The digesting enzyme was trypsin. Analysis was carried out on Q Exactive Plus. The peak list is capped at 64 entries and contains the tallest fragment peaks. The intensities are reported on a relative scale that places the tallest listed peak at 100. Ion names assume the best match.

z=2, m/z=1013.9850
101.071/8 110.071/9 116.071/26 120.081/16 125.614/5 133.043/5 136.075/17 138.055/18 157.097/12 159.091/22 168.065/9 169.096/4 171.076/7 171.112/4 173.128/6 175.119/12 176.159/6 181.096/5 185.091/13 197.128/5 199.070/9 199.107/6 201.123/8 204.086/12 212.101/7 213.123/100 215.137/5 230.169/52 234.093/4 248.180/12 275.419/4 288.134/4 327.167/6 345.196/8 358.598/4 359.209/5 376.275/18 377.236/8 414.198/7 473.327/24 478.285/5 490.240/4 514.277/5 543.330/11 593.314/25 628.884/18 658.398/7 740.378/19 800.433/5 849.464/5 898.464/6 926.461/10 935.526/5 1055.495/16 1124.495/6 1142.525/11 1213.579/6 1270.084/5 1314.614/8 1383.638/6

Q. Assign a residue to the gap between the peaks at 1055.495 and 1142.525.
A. A difference of 87.030 is observed; it matches serine (S), residue mass 87.032.

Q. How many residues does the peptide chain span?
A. A total of 16 residues.

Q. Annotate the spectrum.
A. 116.071 [y1], 213.123 [y2], 377.236 [b1], 478.285 [b2], 593.314 [b3], 740.378 [b4], 926.461 [b5], 1055.495 [b6], 1142.525 [b7], 1213.579 [b8], 1314.614 [b9], 1383.638 [b10-H2O], 898.464 [a5], 327.167 [internal PTQ], 414.198 [internal SPTQ], 101.071 [imm(Q)], 120.081 [imm(F)], 159.091 [imm(W)], 230.169 [tag ion]

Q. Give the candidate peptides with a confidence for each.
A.
1. (tmt)-FTDFWESATSPTQSPP 0.99

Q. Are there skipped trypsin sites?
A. No, none.